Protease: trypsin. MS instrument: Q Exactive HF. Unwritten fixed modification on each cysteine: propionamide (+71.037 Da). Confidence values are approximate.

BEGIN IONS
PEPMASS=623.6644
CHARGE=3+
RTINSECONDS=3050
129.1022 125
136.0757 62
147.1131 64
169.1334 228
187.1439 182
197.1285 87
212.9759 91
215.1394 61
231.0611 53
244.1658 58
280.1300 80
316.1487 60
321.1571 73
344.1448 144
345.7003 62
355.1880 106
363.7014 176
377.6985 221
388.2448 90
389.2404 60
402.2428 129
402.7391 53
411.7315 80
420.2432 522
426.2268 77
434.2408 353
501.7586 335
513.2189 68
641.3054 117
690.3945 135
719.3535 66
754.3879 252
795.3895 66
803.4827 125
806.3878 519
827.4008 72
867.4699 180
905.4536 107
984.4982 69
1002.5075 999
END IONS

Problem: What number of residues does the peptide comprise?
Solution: 16 residues long.

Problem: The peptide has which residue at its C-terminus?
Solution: Lysine [K].

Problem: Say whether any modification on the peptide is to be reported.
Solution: Yes, specifically oxidation on M5.

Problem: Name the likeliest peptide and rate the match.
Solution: LKDHM[+15.9949]LIPVSNSELEK
P(correct): 0.99
Could also be: none

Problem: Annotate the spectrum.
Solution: [(147.1131, "y1"), (389.2404, "y3"), (719.3535, "y6"), (806.3878, "y7"), (905.4536, "y8"), (1002.5075, "y9"), (501.7586, "y9++"), (641.3054, "b5"), (321.1571, "b5++"), (754.3879, "b6"), (377.6985, "b6++"), (867.4699, "b7"), (434.2408, "b7++"), (129.1022, "y1-H2O"), (984.4982, "y9-H2O"), (690.3945, "b6-CH4SO"), (169.1334, "internal PV-CO"), (197.1285, "internal PV")]

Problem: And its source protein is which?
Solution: N(G),N(G)-dimethylarginine dimethylaminohydrolase 1 (DDAH1, P56965), residues 252 to 267.